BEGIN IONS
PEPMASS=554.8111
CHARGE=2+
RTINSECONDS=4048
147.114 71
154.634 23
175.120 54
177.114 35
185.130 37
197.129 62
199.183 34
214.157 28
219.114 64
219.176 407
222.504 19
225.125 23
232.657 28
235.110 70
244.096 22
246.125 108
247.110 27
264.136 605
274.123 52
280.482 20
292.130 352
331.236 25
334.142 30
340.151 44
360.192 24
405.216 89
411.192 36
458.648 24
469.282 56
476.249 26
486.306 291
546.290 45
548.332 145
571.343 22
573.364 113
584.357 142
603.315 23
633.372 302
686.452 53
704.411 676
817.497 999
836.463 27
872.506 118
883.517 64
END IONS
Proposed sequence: [Carbamidomethyl]-SFLAFPTLR (65%)
Observed mass: 1107.608 Da
Fragment assignments: 817.497 = y7; 704.411 = y6; 264.136 = a2; 292.130 = b2; 633.372 = y5; 486.306 = y4; 405.216 = b3; 219.114 = internal AF; 469.282 = y4-NH3; 175.120 = y1; 274.123 = b2-H2O; 185.130 = internal LA; 476.249 = b4

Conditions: Sample species: Homo sapiens. Conditions of this sample: material: laser-microdissected glomeruli (FFPE kidney biopsy); clinical group: dense deposit disease. Proteins were subjected to digestion with trypsin.